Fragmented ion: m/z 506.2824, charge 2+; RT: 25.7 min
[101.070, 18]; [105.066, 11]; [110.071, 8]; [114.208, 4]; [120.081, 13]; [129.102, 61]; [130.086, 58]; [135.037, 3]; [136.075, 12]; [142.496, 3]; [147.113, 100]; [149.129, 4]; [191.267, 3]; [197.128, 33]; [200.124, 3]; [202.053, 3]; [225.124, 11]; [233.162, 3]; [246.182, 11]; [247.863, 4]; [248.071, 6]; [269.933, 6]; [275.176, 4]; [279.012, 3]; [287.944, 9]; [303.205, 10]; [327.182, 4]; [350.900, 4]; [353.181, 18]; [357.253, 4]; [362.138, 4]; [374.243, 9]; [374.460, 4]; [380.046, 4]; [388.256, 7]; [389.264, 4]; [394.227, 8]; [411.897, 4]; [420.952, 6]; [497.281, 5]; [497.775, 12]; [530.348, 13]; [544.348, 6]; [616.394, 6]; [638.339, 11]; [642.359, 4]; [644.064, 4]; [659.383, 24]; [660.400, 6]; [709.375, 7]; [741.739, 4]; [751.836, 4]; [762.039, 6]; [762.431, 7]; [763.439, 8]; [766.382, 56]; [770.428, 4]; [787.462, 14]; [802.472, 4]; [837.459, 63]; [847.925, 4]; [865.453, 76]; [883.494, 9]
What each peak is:
m/z 147.113: y1
m/z 246.182: y2
m/z 303.205: y3
m/z 374.243: y4
m/z 530.348: y5
m/z 659.383: y6
m/z 394.227: y7^2
m/z 225.124: b2
m/z 353.181: b3
m/z 709.375: b6
m/z 766.382: b7
m/z 865.453: b8
m/z 129.102: y1-H2O
m/z 130.086: y1-NH3
m/z 642.359: y6-NH3
m/z 770.428: y7-NH3
m/z 883.494: y8-NH3
m/z 197.128: a2
m/z 837.459: a8
m/z 497.281: parent-H2O^2
m/z 497.775: parent-NH3^2
m/z 101.070: imm. Q
Top candidate: (-17.03)-QLQERAGVK
Chance of being right: 99%
Modified residues: cyclisation to pyroglutamate on the N-terminus
Molecular formula: C43H74N14O14
Calculated monoisotopic mass: 1010.5509 Da
Error: -0.6 ppm
Bond coverage: 7 of 8
Stretches of unproven order: Q1-L2

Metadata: The sample was taken from Homo sapiens. The protease here was trypsin. Fragment ions were generated by HCD.